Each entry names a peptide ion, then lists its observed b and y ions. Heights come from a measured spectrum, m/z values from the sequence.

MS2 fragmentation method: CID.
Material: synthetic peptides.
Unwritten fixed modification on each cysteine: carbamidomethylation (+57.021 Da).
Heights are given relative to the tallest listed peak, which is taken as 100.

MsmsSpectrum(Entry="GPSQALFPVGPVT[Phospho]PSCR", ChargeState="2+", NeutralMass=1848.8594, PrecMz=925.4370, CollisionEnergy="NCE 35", mz_values=np.array([1149.512, 1150.625, 701.362, 519.234, 897.483, 953.391, 1296.581, 1051.557, 954.504, 896.370, 1052.459, 554.293, 1409.665, 700.248, 798.414, 370.172, 799.317, 1480.702, 422.182, 441.209, 526.733, 648.794, 804.884, 848.400, 1331.640, 1675.755, 335.150, 740.855]), intensity_values=np.array([100, 35, 33, 30, 30, 28, 23, 19, 15, 12, 10, 9, 7, 5, 4, 3, 3, 3, 2, 2, 2, 2, 2, 2, 2, 2, 1, 1]), ann=["y(10)", "b(12)", "b(7)", "y(4)", "b(9)", "y(8)", "y(11)", "b(11)", "b(10)", "y(7)", "y(9)", "b(6)", "y(12)", "y(5)", "b(8)", "b(4)", "y(6)", "y(13)", "y(3)", "b(5)", "y(9)++", "y(11)++", "y(14)++", "y(15)++", "b(13)", "b(16)", "y(2)", "y(13)++"])

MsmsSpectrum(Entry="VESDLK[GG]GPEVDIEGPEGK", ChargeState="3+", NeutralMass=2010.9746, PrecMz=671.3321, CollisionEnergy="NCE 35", mz_values=np.array([892.439, 613.799, 616.294, 487.251, 786.399, 844.405, 734.868, 763.373, 584.796, 729.378, 791.883, 229.118, 642.309, 544.261, 698.851, 943.473, 848.923, 956.960, 843.421, 430.230, 431.177, 535.262, 1226.590, 904.931, 204.134, 316.150, 472.240, 940.473, 1069.516, 1168.584, 1169.568, 365.193, 840.410, 1072.516, 933.442, 1283.611]), intensity_values=np.array([100, 48, 47, 42, 36, 31, 28, 23, 22, 18, 17, 16, 15, 11, 11, 10, 9, 9, 7, 5, 5, 5, 5, 4, 3, 3, 3, 3, 3, 3, 3, 2, 2, 2, 1, 1]), ann=["y(16)++", "y(12)++", "y(6)", "y(5)", "b(6)", "y(8)", "y(13)++", "b(13)++", "b(10)++", "y(7)", "b(14)++", "b(2)", "b(11)++", "b(5)", "b(12)++", "y(9)", "y(15)++", "y(17)++", "b(7)", "y(4)", "b(4)", "b(9)++", "y(12)", "b(16)++", "y(2)", "b(3)", "y(9)++", "b(8)", "b(9)", "b(10)", "y(11)", "y(7)++", "b(15)++", "y(10)", "b(17)++", "b(11)"])

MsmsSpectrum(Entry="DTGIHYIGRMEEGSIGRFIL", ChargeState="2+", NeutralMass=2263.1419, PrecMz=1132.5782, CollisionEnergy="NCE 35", mz_values=np.array([1075.065, 862.515, 1067.031, 1402.642, 991.557, 936.955, 1273.599, 939.488, 1010.489, 687.310, 1024.541, 1251.640, 870.959, 996.030, 1013.516, 718.461, 800.394]), intensity_values=np.array([100, 12, 10, 8, 7, 6, 5, 4, 4, 3, 3, 3, 2, 2, 2, 1, 1]), ann=["y(19)++", "y(8)", "b(19)++", "b(12)", "y(9)", "b(17)++", "b(11)", "y(16)++", "b(18)++", "b(6)", "y(18)++", "y(11)", "y(15)++", "y(17)++", "b(9)", "y(6)", "b(7)"])

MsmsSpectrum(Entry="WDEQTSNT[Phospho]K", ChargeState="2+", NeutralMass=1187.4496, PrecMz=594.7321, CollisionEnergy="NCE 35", mz_values=np.array([630.249, 529.202, 887.351, 302.114, 559.215, 1002.378, 431.156, 442.170, 660.262, 328.127, 758.308, 861.337, 444.179, 747.294, 1042.351, 501.692, 315.628]), intensity_values=np.array([100, 98, 85, 47, 44, 38, 33, 22, 18, 9, 9, 7, 6, 4, 4, 3, 1]), ann=["y(5)", "y(4)", "y(7)", "b(2)", "b(4)", "y(8)", "b(3)", "y(3)", "b(5)", "y(2)", "y(6)", "b(7)", "y(7)++", "b(6)", "b(8)", "y(8)++", "y(5)++"])

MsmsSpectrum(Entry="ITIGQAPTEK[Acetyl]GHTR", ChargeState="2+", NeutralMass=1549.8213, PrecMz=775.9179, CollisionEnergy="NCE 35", mz_values=np.array([967.496, 1038.533, 668.852, 612.310, 640.353, 1223.613, 470.247, 584.340, 719.376, 435.725, 484.251, 1166.591, 513.303, 519.770, 1081.589, 1275.669, 276.167, 413.226, 569.809, 769.395, 870.443, 911.483, 1336.697, 1376.717, 583.799]), intensity_values=np.array([100, 34, 31, 21, 11, 10, 9, 9, 9, 5, 5, 5, 3, 3, 3, 3, 2, 2, 2, 2, 2, 2, 2, 2, 1]), ann=["y(8)", "y(9)", "y(12)++", "y(11)++", "y(5)", "y(11)", "y(4)", "b(6)", "y(13)++", "y(7)++", "y(8)++", "y(10)", "b(5)", "y(9)++", "b(10)", "b(12)", "y(2)", "y(3)", "b(11)++", "y(6)", "y(7)", "b(9)", "y(12)", "b(13)", "y(10)++"])

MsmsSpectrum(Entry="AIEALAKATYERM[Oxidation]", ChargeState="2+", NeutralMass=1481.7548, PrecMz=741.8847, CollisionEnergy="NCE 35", mz_values=np.array([786.345, 914.440, 985.477, 659.362, 715.308, 585.303, 649.824, 569.329, 385.208, 768.461, 614.260, 498.292, 1098.561, 697.424, 549.784, 869.509, 314.171, 322.154, 451.197, 1161.615, 1169.598, 706.366, 493.242, 1298.641, 1032.572, 1317.716, 435.258, 581.311]), intensity_values=np.array([100, 94, 81, 58, 53, 44, 41, 39, 37, 35, 24, 21, 18, 16, 15, 13, 12, 9, 9, 9, 9, 8, 6, 6, 5, 3, 2, 2]), ann=["y(6)", "y(7)", "y(8)", "b(12)++", "y(5)", "y(10)++", "y(11)++", "b(6)", "b(4)", "b(8)", "y(4)", "b(5)", "y(9)", "b(7)", "y(9)++", "b(9)", "b(3)", "y(2)", "y(3)", "b(11)", "y(10)", "y(12)++", "y(8)++", "y(11)", "b(10)", "b(12)", "b(9)++", "b(11)++"])

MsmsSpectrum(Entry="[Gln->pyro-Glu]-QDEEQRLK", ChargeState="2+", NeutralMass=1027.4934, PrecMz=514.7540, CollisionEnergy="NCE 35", mz_values=np.array([544.357, 401.725, 882.395, 769.311, 416.298, 337.203, 356.109, 673.399, 485.151, 227.066, 260.197, 272.682, 385.159, 147.113, 459.238, 441.701, 613.210, 802.442]), intensity_values=np.array([100, 94, 82, 71, 64, 37, 26, 22, 21, 19, 15, 15, 9, 4, 4, 3, 3, 2]), ann=["y(4)", "y(6)++", "b(7)", "b(6)", "y(3)", "y(5)++", "b(3)", "y(5)", "b(4)", "b(2)", "y(2)", "y(4)++", "b(6)++", "y(1)", "y(7)++", "b(7)++", "b(5)", "y(6)"])